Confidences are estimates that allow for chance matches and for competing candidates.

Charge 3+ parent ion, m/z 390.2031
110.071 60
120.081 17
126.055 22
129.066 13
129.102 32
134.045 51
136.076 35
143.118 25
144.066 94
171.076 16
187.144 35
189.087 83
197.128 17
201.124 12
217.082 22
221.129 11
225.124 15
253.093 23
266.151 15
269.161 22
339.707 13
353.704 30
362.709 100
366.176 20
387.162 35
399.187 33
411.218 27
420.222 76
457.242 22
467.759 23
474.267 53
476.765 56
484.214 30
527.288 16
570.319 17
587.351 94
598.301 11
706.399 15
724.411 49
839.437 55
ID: DTLDHIRALD [high]
Elemental formula: C49H81N15O18
Precursor mass error: -0.8 ppm
Explained intensity: 64%
Bonds covered: 7 of 9
Peak assignments: 134.045: y1 | 474.267: y4 | 587.351: y5 | 724.411: y6 | 362.709: y6^2 | 839.437: y7 | 420.222: y7^2 | 476.765: y8^2 | 527.288: y9^2 | 217.082: b2 | 457.242: y4-NH3 | 570.319: y5-NH3 | 706.399: y6-H2O | 353.704: y6-H2O^2 | 411.218: y7-H2O^2 | 467.759: y8-H2O^2 | 189.087: a2 | 253.093: internal-DH | 366.176: internal-LDH | 110.071: imm H

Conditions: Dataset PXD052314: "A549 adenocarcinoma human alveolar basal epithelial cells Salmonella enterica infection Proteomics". The study covers Escherichia coli and Homo sapiens. Recorded for this sample: strain: A549; material: cells. Undigested sample; no protease applied. Spectra were recorded on Orbitrap Exploris 480 using HCD fragmentation.